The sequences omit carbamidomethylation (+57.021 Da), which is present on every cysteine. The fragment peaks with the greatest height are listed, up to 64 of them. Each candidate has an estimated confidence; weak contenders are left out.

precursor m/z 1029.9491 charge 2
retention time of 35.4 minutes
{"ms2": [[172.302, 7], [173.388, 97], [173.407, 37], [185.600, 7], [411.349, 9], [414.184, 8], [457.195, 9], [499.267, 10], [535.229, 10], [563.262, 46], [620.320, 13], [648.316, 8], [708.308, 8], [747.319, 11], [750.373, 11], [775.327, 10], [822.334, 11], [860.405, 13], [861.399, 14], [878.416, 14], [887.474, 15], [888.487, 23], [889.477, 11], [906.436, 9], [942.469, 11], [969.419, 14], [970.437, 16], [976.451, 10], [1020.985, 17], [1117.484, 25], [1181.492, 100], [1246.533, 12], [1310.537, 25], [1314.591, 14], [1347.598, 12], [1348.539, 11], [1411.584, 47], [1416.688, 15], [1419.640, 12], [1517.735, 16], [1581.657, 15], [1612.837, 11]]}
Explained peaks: y5 = 563.262; y8 = 822.334; y9 = 969.419; y11 = 1181.492; y12 = 1310.537; y13 = 1411.584; y15 = 1581.657; b5 = 535.229; b6 = 648.316; b8 = 878.416; y5-CH4SO = 499.267; y7-H2O = 747.319; y12-CH4SO = 1246.533; b8-H2O = 860.405; a6 = 620.320
Sequence: IGCFGLTEPDFGSDPSGM(+15.99)R (confidence 0.90)
Modifications: oxidation on M18
Calculated monoisotopic mass: 2057.8823 Da
Error: +0.7 ppm
Intensity explained: 44%
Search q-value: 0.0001
Observed mass: 2057.884 Da
Order not shown by the fragments: I1-F4, P9-D10, G12-D14, P15-R19

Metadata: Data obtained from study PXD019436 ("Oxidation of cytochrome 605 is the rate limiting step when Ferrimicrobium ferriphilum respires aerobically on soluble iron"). Sampled organism(s): Ferrimicrobium acidiphilum DSM 19497. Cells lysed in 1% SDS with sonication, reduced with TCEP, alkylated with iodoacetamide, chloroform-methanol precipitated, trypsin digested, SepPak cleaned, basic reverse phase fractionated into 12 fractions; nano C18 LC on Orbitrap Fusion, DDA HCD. Experimental condition: run type: fraction series; strain: DSM 19497; material: cells; fraction: basic reverse phase fraction 10. Protease: trypsin. Instrument: Orbitrap Fusion (fragmentation by HCD).